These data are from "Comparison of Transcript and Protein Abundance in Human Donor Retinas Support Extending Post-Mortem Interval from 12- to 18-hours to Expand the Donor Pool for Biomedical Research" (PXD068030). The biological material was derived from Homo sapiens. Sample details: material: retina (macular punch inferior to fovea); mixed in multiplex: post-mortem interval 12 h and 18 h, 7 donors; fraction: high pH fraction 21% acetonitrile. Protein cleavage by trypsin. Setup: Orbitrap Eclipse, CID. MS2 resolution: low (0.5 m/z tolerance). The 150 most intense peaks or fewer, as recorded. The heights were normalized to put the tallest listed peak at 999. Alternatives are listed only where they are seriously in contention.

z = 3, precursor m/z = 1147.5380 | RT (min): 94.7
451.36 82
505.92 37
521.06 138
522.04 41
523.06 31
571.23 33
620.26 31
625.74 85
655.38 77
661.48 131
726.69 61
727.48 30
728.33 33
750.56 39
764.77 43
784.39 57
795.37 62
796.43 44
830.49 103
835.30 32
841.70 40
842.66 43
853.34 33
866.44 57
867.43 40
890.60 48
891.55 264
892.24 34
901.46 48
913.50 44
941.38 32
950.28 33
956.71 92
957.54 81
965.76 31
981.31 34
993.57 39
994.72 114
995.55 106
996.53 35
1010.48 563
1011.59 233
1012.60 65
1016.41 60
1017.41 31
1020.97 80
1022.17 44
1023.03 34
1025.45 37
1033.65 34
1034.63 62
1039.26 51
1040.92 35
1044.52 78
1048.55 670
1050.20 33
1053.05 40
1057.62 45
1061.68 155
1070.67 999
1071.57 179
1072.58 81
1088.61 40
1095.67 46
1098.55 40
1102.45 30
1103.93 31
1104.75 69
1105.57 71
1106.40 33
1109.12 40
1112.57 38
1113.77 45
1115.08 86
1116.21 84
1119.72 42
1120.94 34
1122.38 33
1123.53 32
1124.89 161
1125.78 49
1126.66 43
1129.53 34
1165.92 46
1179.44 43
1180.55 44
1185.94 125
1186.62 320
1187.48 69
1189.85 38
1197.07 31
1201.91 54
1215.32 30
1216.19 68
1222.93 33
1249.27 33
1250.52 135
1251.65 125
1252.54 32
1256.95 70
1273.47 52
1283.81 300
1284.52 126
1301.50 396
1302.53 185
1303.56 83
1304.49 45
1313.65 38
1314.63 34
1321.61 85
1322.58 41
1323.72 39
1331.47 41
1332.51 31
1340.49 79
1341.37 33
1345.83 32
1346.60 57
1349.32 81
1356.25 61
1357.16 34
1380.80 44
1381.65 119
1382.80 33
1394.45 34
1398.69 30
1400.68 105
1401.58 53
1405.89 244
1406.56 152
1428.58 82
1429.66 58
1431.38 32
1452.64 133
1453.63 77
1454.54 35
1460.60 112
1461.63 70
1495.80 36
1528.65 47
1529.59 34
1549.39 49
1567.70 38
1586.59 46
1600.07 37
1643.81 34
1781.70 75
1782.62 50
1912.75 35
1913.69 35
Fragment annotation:
y1 +K(tmtpro): 451.36
y3 +GF: 655.38
y5 +EE: 913.50
y6 +P: 1010.48
y8 +C(cam)M: 1301.50
y9 +V: 1400.68
y10 +Q: 1528.65
y14^2: 994.72
b3 +(tmtpro)-ADE: 620.26
b6 +PIA: 901.46
b7 +D: 1016.41
b8 +Y: 1179.44
b9 +A: 1250.52
b9^2: 625.74
b10 +A: 1321.61
b10^2: 661.48
b11 +M: 1452.64
b12 +D: 1567.70
b14 +DV: 1781.70
b14^2: 891.55
b15 +M: 1912.75
b15^2: 956.71
b17^2 +QV: 1070.67
y8-17: 1284.52
b17-18^2: 1061.68
b5 or y11^2: 830.49
y6 isotope: 1011.59
b7 isotope: 1017.41
b9 isotope: 1251.65
y8 isotope: 1302.53
b10 isotope: 1322.58
y9 isotope: 1401.58
b11 isotope: 1453.63
y10 isotope: 1529.59
b14 isotope: 1782.62
b15 isotope: 1913.69
Leading candidate: (tmtpro)-ADEPIADYAAMDDVMQVC(cam)MPEEGFK(tmtpro) [very high]
Calculated monoisotopic mass: 3439.5941 Da
Intensity explained: 40%
Backbone bonds with an ion: 16 of 24
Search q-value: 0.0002
Species: Homo sapiens
Precursor neutral mass: 3439.592 Da